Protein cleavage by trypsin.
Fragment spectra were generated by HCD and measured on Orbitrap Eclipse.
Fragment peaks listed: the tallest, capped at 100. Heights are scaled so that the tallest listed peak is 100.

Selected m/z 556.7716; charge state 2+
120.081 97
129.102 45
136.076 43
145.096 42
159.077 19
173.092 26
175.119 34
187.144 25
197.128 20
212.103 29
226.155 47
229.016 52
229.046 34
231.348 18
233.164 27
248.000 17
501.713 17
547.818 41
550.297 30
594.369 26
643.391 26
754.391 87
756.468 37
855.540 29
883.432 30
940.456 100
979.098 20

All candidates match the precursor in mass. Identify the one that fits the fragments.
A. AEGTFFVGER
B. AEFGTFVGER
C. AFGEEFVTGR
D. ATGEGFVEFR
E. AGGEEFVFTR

D (ATGEGFVEFR).

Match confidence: confident
Fragment matches:
120.081	F immonium
145.096	a2
159.077	int(TG)
173.092	b2
175.119	y1
212.103	b3-H2O
550.297	y4
754.391	y6
883.432	y7
940.456	y8